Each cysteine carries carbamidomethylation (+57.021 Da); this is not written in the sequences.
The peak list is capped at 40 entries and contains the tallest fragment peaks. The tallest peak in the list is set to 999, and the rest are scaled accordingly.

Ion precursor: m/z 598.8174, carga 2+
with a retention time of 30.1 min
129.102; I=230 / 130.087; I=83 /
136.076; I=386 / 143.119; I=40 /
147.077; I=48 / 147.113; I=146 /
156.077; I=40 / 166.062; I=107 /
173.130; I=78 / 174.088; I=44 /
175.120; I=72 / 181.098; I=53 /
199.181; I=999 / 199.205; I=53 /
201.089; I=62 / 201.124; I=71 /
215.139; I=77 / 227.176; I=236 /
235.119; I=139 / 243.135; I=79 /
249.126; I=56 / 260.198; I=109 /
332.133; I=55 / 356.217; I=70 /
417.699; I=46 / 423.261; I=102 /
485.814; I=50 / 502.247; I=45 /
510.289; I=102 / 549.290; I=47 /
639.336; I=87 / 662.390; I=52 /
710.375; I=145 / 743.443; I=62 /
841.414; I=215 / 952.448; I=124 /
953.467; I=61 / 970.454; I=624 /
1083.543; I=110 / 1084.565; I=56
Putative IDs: {"IIEMAESYLK": "99%"}
Precursor error: +3.7 ppm
Matched intensity: 76%
Peptide ends: one end was not made by the enzyme
Stretches of unproven order: none
Peaks accounted for: 129.102 -> y1-18, 130.087 -> y1-17, 136.076 -> Y immonium, 147.113 -> y1, 199.181 -> a2, 201.089 -> internal-AE, 215.139 -> internal-IE-28, 227.176 -> b2, 243.135 -> internal-IE, 260.198 -> y2, 356.217 -> b3, 423.261 -> y3, 510.289 -> y4, 639.336 -> y5, 710.375 -> y6, 841.414 -> y7, 952.448 -> y8-18, 970.454 -> y8, 1083.543 -> y9

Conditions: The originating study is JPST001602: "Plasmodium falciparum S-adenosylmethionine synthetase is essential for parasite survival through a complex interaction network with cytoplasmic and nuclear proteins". The sample: organism: Plasmodium falciparum; strain: NF54; extract: streptavidin pull-down of biotinylated proteins; method: nanoLC-MS/MS Orbitrap Exploris 480 DDA positive mode. Proteins were proteolysed with trypsin. The method of fragmentation was HCD.